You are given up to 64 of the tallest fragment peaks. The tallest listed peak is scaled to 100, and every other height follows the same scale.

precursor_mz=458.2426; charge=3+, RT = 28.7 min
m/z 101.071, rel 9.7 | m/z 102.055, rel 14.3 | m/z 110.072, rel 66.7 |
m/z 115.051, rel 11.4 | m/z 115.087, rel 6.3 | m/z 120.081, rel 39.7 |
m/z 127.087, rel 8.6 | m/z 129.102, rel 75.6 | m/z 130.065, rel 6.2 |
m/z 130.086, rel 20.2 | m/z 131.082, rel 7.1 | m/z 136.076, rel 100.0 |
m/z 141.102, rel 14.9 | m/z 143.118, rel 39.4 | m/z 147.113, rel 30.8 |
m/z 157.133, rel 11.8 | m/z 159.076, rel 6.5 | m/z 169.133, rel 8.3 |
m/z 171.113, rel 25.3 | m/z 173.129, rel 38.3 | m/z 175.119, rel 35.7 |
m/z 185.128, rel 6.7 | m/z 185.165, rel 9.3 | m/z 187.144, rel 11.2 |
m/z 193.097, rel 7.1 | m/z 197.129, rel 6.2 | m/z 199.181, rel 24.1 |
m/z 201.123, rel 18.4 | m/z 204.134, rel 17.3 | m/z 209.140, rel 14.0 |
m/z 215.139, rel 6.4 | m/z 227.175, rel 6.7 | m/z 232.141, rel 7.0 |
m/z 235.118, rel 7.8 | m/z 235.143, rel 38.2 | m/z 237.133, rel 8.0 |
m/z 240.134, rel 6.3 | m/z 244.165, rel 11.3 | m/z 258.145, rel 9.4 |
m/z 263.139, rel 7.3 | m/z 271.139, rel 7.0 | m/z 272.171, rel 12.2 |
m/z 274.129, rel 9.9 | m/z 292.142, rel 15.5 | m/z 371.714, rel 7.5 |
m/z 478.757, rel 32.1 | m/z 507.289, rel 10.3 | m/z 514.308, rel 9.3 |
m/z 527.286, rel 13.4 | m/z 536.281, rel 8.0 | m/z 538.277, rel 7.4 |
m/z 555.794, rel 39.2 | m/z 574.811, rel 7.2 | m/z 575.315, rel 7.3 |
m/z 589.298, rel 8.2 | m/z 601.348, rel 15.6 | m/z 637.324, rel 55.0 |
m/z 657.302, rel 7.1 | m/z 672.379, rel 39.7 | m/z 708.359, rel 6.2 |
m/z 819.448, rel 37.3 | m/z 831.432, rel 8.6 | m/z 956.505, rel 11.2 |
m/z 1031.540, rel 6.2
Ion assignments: 136.076 [Y immonium], 110.072 [H immonium], 637.324 [y10^2+], 672.379 [y5], 120.081 [F immonium], 555.794 [y9^2+], 235.143 [a2], 819.448 [y6], 175.119 [y1], 478.757 [y7^2+], 601.348 [y4], 292.142 [GPH internal], 527.286 [y8^2+], 956.505 [y7], 514.308 [y3], 235.118 [PH internal], 263.139 [b2], 131.082 [AS-CO internal], 159.076 [AS internal]
Putative IDs:
1. VYGPHFASPK(gg)R (99%)
Precursor error: +0.9 ppm; Bond coverage: 9 of 10; Species: Arabidopsis thaliana; Residues whose order the peaks leave open: P9-K10

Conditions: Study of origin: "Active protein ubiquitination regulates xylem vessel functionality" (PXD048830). The material is from Arabidopsis thaliana. The peptides come from proteins digested with trypsin. Instrument: Q Exactive Plus (fragmentation by HCD).